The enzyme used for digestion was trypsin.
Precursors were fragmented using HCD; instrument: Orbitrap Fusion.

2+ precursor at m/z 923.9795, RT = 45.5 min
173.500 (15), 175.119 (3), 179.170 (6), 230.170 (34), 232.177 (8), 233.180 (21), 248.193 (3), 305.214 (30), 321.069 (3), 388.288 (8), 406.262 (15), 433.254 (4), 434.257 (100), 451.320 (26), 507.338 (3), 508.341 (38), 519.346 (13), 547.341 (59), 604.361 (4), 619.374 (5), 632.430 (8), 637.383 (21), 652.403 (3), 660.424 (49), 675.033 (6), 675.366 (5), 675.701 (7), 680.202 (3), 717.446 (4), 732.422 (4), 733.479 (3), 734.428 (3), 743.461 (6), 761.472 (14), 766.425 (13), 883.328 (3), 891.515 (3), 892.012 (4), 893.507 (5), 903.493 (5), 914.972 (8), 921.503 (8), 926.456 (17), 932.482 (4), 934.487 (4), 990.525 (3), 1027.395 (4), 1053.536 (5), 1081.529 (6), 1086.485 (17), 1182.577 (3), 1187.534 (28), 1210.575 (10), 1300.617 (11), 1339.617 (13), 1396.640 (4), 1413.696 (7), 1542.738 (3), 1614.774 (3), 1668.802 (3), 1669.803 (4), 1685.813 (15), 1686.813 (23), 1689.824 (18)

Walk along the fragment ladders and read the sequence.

For the precursor at m/z 923.9795 in charge state 2+, the neutral mass is 1845.944 Da.

y series, C-terminal end first, starting from the mass of water plus a proton (19.018):
y1 451.320: +432.302 = K(+304.21)
y2 508.341: +57.021 = G
y3 637.383: +129.042 = E
y4 766.425: +129.042 = E
y5 926.456: +160.031 = C(+57.02)
y6 1086.485: +160.029 = C(+57.02)
y7 1187.534: +101.049 = T
y8 1300.617: +113.083 = L/I
y9 1413.696: +113.079 = L/I
What is left from the last y ion to MH+: 433.26 = E with the terminal +304.21

Starting from a proton (1.007), the b series reads from the N-terminus:
b1 434.257: +433.250 = E with the terminal +304.21
b2 547.341: +113.084 = L/I
b3 660.424: +113.083 = L/I
b4 761.472: +101.048 = T
b5 921.503: +160.031 = C(+57.02)
b6 1081.529: +160.026 = C(+57.02)
b7 1210.575: +129.046 = E
b8 1339.617: +129.042 = E
b9 1396.640: +57.023 = G
Going from the last b ion to the whole peptide (MH+ minus water): 432.30 = K(+304.21)

Match: [TMTpro]-ELLTC[Carbamidomethyl]C[Carbamidomethyl]EEGK[TMTpro], calculated mass 1845.946 Da. Telling L from I takes more than these masses.

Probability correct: 0.99
Fragment ions:
  451.320 y1 +K[TMTpro]
  508.341 y2 +G
  637.383 y3 +E
  766.425 y4 +E
  926.456 y5 +C[Carbamidomethyl]
  1086.485 y6 +C[Carbamidomethyl]
  1187.534 y7 +T
  1300.617 y8 +L
  1413.696 y9 +L
  434.257 b1 +[TMTpro]-E
  547.341 b2 +L
  660.424 b3 +L
  761.472 b4 +T
  921.503 b5 +C[Carbamidomethyl]
  1081.529 b6 +C[Carbamidomethyl]
  1210.575 b7 +E
  1339.617 b8 +E
  1396.640 b9 +G
  619.374 y3-H2O
  743.461 b4-H2O
  903.493 b5-H2O
  406.262 a1
  519.346 a2
  632.430 a3
  733.479 a4
  893.507 a5
  1053.536 a6
  1182.577 a7
  914.972 prec-H2O++
  321.069 int(C[Carbamidomethyl]C[Carbamidomethyl])
  305.214 tag ion